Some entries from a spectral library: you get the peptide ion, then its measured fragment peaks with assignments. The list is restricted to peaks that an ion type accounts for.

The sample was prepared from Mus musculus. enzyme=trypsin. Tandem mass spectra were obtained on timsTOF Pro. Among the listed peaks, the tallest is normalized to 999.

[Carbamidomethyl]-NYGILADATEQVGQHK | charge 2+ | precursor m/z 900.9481
266.158(14) = y2-H2O
307.134(54) = a2
335.134(48) = b2
375.126(38) = b3-NH3
392.154(103) = b3
469.249(40) = y4
477.243(31) = a4
505.237(208) = b4
568.316(85) = y5
618.329(45) = b5
672.327(36) = b6-NH3
689.356(48) = b6
696.364(21) = y13-H2O++
733.890(42) = y14++
734.390(64) = y14++ iso1
786.378(14) = b7-H2O
804.381(46) = b7
815.416(49) = y15++
825.414(64) = y7
875.415(74) = b8
926.467(72) = y8
958.449(19) = b9-H2O
976.473(35) = b9
997.495(79) = y9
1112.524(75) = y10
1183.561(47) = y11
1296.646(129) = y12
1466.755(49) = y14
1800.881(999) = parent
Certainty: 90%

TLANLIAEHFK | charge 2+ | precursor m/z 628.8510
215.138(76) = b2
285.131(56) = internal HF
294.179(44) = y2
431.245(179) = y3
513.295(42) = b5
560.272(97) = y4
631.313(178) = y5
744.405(605) = y6
857.492(719) = y7
946.502(67) = b9-NH3
971.519(680) = y8
1042.569(999) = y9
Certainty: 99%

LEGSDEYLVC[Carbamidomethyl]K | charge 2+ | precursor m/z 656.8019
300.156(72) = b3
307.138(312) = y2
406.208(354) = y3
519.286(86) = y4
613.239(90) = b6-H2O
648.284(91) = parent-NH3++
682.360(264) = y5
811.394(155) = y6
926.423(286) = y7
1013.463(185) = y8
1070.483(999) = y9
1199.517(434) = y10
1312.602(362) = parent
Certainty: 99%